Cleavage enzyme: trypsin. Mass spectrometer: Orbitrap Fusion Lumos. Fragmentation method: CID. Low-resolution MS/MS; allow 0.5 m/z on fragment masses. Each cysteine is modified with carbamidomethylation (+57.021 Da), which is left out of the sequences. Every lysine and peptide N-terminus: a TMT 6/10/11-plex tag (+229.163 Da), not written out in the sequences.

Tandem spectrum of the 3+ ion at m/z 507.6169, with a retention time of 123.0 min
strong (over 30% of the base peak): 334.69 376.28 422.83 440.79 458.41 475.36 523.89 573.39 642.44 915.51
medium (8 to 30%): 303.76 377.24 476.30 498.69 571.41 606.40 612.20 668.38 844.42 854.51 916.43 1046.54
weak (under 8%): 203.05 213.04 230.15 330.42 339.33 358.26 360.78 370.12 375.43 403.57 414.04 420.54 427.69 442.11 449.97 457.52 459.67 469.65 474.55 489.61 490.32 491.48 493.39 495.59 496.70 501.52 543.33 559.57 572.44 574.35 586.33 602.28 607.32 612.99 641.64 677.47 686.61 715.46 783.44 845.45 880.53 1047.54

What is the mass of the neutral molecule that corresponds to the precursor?
1519.829 Da, calculated as (m/z − 1.00728) × 3.

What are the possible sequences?
NEELEAMVK, 0.99

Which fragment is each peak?
ion	m/z
y3++	303.76
y4++	339.33
y1	376.28
y1 iso1	377.24
b5++	422.83
b6++	458.41
y2	475.36
y2 iso1	476.30
b7++	523.89
b8++	573.39
b3	602.28
y3	606.40
y3 iso1	607.32
y4	677.47
b4	715.46
b5	844.42
b5 iso1	845.45
b6	915.51
b6 iso1	916.43
b7	1046.54
b7 iso1	1047.54

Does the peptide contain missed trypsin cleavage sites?
No site was missed.